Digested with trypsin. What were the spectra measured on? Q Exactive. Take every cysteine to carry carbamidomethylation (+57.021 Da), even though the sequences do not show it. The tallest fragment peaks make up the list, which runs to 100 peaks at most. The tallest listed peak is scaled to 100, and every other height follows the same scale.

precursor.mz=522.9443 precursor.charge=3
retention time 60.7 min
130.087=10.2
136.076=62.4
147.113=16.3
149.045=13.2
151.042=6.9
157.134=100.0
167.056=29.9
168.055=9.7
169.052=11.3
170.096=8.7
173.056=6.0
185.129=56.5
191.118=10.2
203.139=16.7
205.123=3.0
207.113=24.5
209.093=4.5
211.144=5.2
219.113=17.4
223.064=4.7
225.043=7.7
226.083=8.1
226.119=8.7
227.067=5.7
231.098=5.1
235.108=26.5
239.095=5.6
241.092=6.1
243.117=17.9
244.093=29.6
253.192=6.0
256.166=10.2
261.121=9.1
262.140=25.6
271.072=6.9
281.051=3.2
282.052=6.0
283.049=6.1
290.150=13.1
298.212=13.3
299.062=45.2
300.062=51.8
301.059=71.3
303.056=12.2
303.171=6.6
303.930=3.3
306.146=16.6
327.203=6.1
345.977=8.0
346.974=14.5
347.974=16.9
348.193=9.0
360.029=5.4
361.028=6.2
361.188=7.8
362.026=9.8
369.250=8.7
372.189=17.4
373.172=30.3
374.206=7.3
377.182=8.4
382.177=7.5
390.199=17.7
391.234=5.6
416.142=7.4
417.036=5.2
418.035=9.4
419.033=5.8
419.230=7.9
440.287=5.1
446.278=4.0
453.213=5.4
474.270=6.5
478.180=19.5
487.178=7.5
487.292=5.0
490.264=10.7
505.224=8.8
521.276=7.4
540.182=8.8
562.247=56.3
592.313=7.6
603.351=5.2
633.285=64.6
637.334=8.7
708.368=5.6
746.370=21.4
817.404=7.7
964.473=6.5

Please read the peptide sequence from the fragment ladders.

The precursor, m/z 522.9443 with charge state 3+, has neutral mass 1565.811 Da.

Here is the y series, read from the C-terminus and starting from water plus a proton (19.018):
y1 147.113: +128.095 = K
y2 262.140: +115.027 = D
y3 390.199: +128.059 = Q
y4 505.224: +115.025 = D
y5 562.247: +57.023 = G
y6 633.285: +71.038 = A
y7 746.370: +113.085 = L/I
y8 817.404: +71.034 = A
y9 964.473: +147.069 = F
Difference between MH+ and the last y ion: 602.35 = residues not identified by this step

b series, N-terminal end first, starting from the mass of a proton (1.007):
b2 185.129: +184.122 = possibly A + L/I (order not shown)
b3 298.212: +113.083 = L/I
b4 369.250: +71.038 = A
b6 603.351: +234.101 = possibly A + Y, or F + S, or H + P (order not shown)

The steps fix (184.122 Da)LA(234.101 Da)FALAGDQDK, where a mass stands for residues that they leave open. L = Leu or Ile.

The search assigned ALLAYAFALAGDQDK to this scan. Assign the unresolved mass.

Gap 184.122 -> AL (184.121)
Gap 234.101 -> YA (234.100)
Total: 1565.809 Da calculated, 1565.811 Da from the precursor.

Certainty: 0.99
Peak annotations: {"130.09": "y1-NH3", "136.08": "Imm-Y", "147.11": "y1", "157.13": "a2", "185.13": "b2", "244.09": "int(AGD)", "256.17": "int(ALA)", "262.14": "y2", "290.15": "int(AFA)", "298.21": "b3", "306.15": "int(AYA)", "348.19": "int(LAY)", "369.25": "b4", "372.19": "y3-H2O", "373.17": "y3-NH3", "382.18": "int(YAF)", "390.20": "y3", "416.14": "int(GDQD)", "419.23": "int(LAYA)", "453.21": "int(AYAF)", "505.22": "y4", "562.25": "y5", "603.35": "b6", "633.29": "y6", "746.37": "y7", "817.40": "y8", "964.47": "y9"}